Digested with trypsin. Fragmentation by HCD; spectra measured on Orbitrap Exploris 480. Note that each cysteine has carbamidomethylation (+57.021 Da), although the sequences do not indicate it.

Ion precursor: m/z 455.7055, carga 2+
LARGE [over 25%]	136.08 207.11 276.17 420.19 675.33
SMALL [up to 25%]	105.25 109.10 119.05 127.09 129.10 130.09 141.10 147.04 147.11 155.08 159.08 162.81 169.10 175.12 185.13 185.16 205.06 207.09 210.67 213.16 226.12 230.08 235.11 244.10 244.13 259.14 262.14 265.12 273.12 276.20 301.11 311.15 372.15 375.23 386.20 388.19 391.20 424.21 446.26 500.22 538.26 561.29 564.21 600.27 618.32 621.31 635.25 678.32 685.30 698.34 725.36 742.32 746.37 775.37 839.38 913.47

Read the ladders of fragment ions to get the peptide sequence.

With m/z 455.7055 and charge 2+, the precursor has a neutral mass of 909.396 Da.

y series read C-terminus first; origin at water plus a proton (19.018):
y1 175.12: +156.10 = R
y2 276.17: +101.05 = T
y3 391.20: +115.03 = D
y4 538.26: +147.06 = F
y5 685.30: +147.04 = M(+15.99)
y6 742.32: +57.02 = G
y7 839.38: +97.06 = P
What remains between the final y ion and the whole peptide (MH+)? 71.02 = A

b series, reading in from the N-terminus, initial value a proton (1.007):
b2 169.10: +168.09 = a gap consistent with A + P
b3 226.12: +57.02 = G
b? 635.25: +409.13 = an unread stretch
Last b ion to whole peptide (MH+, less water): 257.14 = a gap consistent with E + K, or R + T

With a calculated mass of 909.401 Da, APGM[Oxidation]FDTR is the matched peptide.

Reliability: 90%
Fragment matches: 175.12 [y1] | 276.17 [y2] | 391.20 [y3] | 538.26 [y4] | 685.30 [y5] | 742.32 [y6] | 839.38 [y7] | 420.19 [y7^2] | 169.10 [b2] | 226.12 [b3] | 635.25 [b6] | 259.14 [y2-NH3] | 678.32 [y6-CH4SO] | 388.19 [y7-CH4SO^2] | 141.10 [a2] | 564.21 [int PGM[Oxidation]FD]
Likely interfering peptide: YAGGDALDK (2+, m/z 455.22): 147.11 [y1] | 235.11 [b2] | 262.14 [y2] | 375.23 [y3] | 446.26 [y4] | 561.29 [y5] | 675.33 [y7] | 746.37 [y8]